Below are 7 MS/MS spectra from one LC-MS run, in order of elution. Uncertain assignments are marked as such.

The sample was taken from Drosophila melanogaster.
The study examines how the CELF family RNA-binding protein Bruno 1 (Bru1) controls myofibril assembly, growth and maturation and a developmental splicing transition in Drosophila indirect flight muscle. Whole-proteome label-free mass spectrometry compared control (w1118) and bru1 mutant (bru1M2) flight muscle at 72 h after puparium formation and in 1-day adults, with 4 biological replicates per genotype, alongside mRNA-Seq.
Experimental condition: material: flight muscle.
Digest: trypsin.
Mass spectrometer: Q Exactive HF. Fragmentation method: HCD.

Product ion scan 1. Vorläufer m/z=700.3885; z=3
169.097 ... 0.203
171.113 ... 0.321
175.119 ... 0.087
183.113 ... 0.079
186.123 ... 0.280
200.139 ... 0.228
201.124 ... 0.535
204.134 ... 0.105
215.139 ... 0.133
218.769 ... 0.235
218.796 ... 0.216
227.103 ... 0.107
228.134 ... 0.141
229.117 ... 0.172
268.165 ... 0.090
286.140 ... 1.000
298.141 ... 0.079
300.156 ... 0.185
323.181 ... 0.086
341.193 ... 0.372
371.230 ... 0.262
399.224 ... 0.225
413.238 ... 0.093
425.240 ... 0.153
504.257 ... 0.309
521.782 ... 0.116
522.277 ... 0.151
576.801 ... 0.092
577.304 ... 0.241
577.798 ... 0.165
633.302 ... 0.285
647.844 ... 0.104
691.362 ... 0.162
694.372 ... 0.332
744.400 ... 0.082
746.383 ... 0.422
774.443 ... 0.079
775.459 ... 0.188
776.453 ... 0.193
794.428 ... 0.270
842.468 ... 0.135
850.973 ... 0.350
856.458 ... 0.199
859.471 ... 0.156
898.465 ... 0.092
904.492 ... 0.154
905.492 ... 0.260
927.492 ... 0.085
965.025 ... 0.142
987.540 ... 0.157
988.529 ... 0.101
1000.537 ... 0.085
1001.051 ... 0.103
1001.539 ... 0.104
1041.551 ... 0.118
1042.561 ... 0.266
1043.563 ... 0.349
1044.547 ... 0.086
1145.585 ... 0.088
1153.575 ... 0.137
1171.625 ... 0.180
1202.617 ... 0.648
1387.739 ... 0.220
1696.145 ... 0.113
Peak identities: no ion series assigned
Hits: no peptide assigned

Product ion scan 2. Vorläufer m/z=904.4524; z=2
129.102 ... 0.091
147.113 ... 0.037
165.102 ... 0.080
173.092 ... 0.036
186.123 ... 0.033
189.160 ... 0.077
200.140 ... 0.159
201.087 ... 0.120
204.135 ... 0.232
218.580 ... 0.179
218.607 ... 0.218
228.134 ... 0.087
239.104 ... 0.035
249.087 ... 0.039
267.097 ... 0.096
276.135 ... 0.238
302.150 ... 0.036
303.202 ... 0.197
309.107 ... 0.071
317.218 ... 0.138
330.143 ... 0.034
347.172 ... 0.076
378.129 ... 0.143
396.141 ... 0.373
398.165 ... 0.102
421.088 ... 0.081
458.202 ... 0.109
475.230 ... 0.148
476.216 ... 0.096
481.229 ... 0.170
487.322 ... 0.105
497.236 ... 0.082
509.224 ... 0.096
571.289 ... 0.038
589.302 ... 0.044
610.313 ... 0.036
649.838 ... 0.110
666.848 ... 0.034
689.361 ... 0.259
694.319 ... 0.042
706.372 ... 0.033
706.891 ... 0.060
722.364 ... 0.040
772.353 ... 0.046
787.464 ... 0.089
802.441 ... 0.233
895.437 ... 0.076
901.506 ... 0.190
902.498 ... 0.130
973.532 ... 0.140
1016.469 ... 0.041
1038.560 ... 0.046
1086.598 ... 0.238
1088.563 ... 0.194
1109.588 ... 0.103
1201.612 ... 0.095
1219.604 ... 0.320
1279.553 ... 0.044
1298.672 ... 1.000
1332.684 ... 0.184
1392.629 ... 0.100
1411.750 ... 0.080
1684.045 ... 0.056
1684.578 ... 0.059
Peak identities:
ion	m/z
y1 +K	147.113
y2 +G	204.135
y3 +I	317.218
y5 +GI	487.322
y7 +K[Carbamidomethyl]D	787.464
y8 +D	902.498
y9 +A	973.532
y10 +D	1088.563
y11 +M	1219.604
y11++	610.313
y12 +L	1332.684
y12++	666.848
b2 +EA	201.087
b4 +FQ	476.216
b5 +L	589.302
y1-H2O	129.102
y2-H2O	186.123
y13-NH3++	722.364
b3-H2O	330.143
b4-H2O	458.202
b5-H2O	571.289
a2	173.092
precursor-H2O++	895.437
internal-AFQ	347.172
Hits: {"EAFQLMDADK[Carbamidomethyl]DGIIGK": 0.70, "something unlisted": 0.30}

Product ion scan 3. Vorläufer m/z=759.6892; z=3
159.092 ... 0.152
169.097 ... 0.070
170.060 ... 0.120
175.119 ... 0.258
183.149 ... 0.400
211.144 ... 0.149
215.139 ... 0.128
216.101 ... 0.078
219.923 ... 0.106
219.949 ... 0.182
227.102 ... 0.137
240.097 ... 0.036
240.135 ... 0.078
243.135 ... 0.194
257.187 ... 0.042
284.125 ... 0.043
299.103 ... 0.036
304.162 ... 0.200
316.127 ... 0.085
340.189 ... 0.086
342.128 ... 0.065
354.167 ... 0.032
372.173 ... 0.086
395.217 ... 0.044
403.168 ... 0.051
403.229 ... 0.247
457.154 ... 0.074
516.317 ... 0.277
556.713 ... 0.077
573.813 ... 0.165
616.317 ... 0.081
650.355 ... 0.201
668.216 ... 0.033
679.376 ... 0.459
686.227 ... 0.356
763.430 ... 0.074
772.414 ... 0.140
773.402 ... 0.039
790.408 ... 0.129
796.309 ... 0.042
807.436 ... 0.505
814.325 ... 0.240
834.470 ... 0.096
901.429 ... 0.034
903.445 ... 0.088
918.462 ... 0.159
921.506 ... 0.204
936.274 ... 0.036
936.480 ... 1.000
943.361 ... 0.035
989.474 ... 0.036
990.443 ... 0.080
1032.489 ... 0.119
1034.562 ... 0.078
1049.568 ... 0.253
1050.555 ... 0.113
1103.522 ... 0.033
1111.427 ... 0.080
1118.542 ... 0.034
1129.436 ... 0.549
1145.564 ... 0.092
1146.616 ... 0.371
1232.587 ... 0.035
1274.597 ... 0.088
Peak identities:
ion	m/z
y1 +R	175.119
y2 +E	304.162
y3 +V	403.229
y4 +L	516.317
y5 +Y	679.376
y5++	340.189
y6 +Q	807.436
y7 +E	936.480
y8 +I	1049.568
y9 +P	1146.616
y9++	573.813
b2 +WE	316.127
b10	1129.436
y6-NH3	790.408
y6-H2O++	395.217
y7-H2O	918.462
b10-H2O	1111.427
b10-NH3++	556.713
internal-PI-CO	183.149
internal-PI	211.144
internal-IE-CO	215.139
internal-PE	227.102
internal-IE	243.135
internal-PED	342.128
internal-PEDD	457.154
imm W	159.092
Hits: {"WEKPEDDGGDPIEQYLVER picked at isotope +2": 0.99}
Theoretical neutral mass: 2274.0441 Da; Intensity explained: 65%; Backbone bonds with an ion: 10 of 18; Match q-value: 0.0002; Species: Drosophila melanogaster

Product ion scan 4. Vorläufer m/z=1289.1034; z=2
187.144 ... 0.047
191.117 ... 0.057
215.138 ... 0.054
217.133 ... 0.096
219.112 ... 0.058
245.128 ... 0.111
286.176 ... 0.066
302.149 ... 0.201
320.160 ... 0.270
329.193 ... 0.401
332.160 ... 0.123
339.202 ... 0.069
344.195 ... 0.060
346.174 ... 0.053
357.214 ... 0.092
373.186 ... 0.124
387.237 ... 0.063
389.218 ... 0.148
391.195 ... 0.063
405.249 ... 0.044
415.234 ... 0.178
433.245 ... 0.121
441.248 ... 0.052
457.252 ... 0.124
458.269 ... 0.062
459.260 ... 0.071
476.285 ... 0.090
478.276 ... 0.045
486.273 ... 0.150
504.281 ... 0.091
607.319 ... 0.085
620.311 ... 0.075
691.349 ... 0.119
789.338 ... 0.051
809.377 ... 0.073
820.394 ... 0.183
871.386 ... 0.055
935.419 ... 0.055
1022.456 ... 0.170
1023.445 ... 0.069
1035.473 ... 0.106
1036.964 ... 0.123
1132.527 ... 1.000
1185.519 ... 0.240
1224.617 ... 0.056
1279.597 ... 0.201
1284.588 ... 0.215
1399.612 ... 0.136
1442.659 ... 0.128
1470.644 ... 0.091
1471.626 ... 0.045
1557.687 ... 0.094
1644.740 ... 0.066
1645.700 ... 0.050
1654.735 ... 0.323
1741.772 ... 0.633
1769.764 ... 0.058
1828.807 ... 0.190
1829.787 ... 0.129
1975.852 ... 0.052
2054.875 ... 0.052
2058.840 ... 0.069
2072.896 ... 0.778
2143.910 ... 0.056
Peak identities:
ion	m/z
y3 +PGR	329.193
y4 +Q	457.252
y5 +Y	620.311
y6 +A	691.349
y7 +E	820.394
y8 +D	935.419
y9 +S	1022.456
y10 +Y	1185.519
y11 +V	1284.588
y12 +D	1399.612
y13 +A	1470.644
y14 +S	1557.687
y16 +PS	1741.772
y16++	871.386
y17 +S	1828.807
y18 +F	1975.852
y19 +P	2072.896
y19++	1036.964
b2 +AF	219.112
b3 +T	320.160
b4 +L	433.245
b5 +A	504.281
b3-H2O	302.149
b4-H2O	415.234
b5-H2O	486.273
a2	191.117
a4	405.249
a5	476.285
precursor-H2O++	1279.597
internal-TL-CO	187.144
internal-TL	215.138
internal-PF-CO	217.133
internal-PF	245.128
internal-TLA	286.176
internal-PFS	332.160
Hits: {"AFTLAPFSPSSADVYSDEAYQPGR picked at isotope +1": 0.99}
Theoretical neutral mass: 2575.1867 Da; Intensity explained: 63%; Backbone bonds with an ion: 19 of 23; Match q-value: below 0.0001; Species: Drosophila melanogaster

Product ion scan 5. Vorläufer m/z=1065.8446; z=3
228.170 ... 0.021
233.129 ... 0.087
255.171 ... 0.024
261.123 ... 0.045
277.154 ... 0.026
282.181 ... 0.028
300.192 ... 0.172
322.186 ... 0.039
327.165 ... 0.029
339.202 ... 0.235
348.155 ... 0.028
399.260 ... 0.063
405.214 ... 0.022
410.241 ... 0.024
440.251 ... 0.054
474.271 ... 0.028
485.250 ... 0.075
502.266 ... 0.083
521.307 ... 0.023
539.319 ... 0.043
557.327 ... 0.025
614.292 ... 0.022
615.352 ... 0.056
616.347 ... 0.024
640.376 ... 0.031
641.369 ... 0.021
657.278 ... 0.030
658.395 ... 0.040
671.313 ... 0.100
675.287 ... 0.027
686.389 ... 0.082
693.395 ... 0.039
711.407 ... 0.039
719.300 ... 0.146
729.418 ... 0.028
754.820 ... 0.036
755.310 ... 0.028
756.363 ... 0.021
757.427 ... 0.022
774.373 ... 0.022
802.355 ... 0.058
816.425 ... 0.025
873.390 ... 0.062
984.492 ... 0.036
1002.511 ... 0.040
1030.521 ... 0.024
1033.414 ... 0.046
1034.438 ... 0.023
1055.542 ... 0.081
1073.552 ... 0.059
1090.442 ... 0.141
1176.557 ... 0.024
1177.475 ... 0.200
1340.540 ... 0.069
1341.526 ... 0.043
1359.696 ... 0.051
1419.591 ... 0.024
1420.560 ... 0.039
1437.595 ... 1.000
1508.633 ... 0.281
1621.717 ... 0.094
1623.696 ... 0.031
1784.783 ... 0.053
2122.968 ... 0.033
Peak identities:
ion	m/z
y2 +FR	322.186
y3 +Y	485.250
y4 +E	614.292
y5 +G	671.313
y6 +M	802.355
y7 +A	873.390
y8 +C[Carbamidomethyl]	1033.414
y9 +G	1090.442
y10 +S	1177.475
y11 +Y	1340.540
y12 +P	1437.595
y12++	719.300
y13 +A	1508.633
y13++	754.820
y14 +L	1621.717
y15 +Y	1784.783
y18 +PLQ	2122.968
b3 +SVI	300.192
b4 +V	399.260
b6 +SA	557.327
b8 +TA	729.418
b11 +SDA	1002.511
b12 +A	1073.552
y12-H2O	1419.591
y12-NH3	1420.560
b3-H2O	282.181
b6-H2O	539.319
b8-H2O	711.407
b11-H2O	984.492
b12-H2O	1055.542
internal-PY-CO	233.129
internal-PY	261.123
internal-YL	277.154
internal-PLQ	339.202
internal-PYS	348.155
internal-LQY	405.214
internal-APLQ	410.241
internal-PLQY	502.266
internal-PLQYL	615.352
internal-PLQYLA	686.389
Hits: {"SVIVSATASDAAPLQYLAPYSGC[Carbamidomethyl]AMGEYFR": 0.99}
Theoretical neutral mass: 3194.5053 Da; Intensity explained: 84%; Backbone bonds with an ion: 20 of 29; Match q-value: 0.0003; Species: Drosophila melanogaster

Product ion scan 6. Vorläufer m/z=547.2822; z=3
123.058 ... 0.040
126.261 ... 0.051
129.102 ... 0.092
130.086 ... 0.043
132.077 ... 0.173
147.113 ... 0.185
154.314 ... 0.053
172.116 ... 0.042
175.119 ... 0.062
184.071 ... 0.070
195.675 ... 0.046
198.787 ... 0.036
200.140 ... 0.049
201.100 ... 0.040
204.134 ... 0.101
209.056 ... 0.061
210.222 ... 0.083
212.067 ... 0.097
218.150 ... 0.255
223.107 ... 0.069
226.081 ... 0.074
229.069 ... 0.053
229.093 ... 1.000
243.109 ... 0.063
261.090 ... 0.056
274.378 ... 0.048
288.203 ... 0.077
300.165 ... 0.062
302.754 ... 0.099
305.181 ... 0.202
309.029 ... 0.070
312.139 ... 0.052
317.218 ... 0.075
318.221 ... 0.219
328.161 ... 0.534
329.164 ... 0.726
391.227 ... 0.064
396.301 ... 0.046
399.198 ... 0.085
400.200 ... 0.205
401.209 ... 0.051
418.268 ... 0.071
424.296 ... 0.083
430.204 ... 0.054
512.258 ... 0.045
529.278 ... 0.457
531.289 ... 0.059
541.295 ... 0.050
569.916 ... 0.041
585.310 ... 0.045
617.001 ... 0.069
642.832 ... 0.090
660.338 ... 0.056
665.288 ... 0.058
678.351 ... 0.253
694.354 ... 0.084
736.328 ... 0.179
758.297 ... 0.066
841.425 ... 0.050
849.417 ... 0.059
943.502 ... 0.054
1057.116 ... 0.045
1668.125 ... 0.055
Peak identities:
ion	m/z
y1 +K	147.113
y2 +G	204.134
y3 +T	305.181
y4 +L	418.268
y6 +EM	678.351
y12++	642.832
b2 +NQ	243.109
b6	665.288
b7 +A	736.328
b8 +L	849.417
y1-H2O	129.102
y1-NH3	130.086
y5-H2O	531.289
y6-H2O	660.338
b2-NH3	226.081
Hits: {"NQIDTAALIEMLTGK and a sodium ion in place of a proton (+21.982 Da), position not fixed by the fragments": 0.90}

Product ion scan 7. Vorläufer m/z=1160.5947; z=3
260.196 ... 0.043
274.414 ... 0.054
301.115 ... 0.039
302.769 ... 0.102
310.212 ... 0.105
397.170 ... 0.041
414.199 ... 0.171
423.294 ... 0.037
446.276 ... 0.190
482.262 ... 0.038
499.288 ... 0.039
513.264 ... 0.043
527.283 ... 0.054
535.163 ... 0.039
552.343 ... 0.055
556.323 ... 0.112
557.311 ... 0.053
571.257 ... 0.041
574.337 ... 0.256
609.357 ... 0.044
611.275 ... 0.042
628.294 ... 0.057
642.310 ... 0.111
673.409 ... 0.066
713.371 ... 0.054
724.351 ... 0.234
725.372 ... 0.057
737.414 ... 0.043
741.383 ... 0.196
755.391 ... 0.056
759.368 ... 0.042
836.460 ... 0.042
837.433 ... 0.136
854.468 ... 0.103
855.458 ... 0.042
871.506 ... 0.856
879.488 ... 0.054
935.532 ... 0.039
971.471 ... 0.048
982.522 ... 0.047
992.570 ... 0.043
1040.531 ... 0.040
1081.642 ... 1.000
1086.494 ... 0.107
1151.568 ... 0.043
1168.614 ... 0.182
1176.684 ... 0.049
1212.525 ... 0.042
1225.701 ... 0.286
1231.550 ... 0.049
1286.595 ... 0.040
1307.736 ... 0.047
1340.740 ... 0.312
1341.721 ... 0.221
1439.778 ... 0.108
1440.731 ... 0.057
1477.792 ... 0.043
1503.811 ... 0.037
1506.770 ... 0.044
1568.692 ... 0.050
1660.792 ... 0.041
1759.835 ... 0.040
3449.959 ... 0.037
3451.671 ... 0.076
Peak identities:
ion	m/z
y2 +LK	260.196
y3 +W	446.276
y4 +Q	574.337
y5 +V	673.409
y7 +PT	871.506
y9 +PL	1081.642
y11 +GS	1225.701
y12 +D	1340.740
y13 +V	1439.778
y15 +C[Carbamidomethyl]C[Carbamidomethyl]	1759.835
b4	414.199
b5 +L	527.283
b6 +D	642.310
b7 +V	741.383
b8 +L	854.468
b9 +Q	982.522
b14	1477.792
y4-H2O	556.323
y4-NH3	557.311
b4-NH3	397.170
b7-NH3	724.351
b8-H2O	836.460
b8-NH3	837.433
b11-NH3	1151.568
a5	499.288
internal-DNA	301.115
internal-PLV	310.212
internal-C[Carbamidomethyl]C[Carbamidomethyl]VD	535.163
internal-PLVLE	552.343
Hits: {"LDNALDVLQGEPLVLEC[Carbamidomethyl]C[Carbamidomethyl]VDGSPLPTVQWLK picked at isotope +1": 0.99}
Theoretical neutral mass: 3477.7524 Da; Intensity explained: 70%; Backbone bonds with an ion: 17 of 30; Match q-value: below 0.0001; Species: Drosophila melanogaster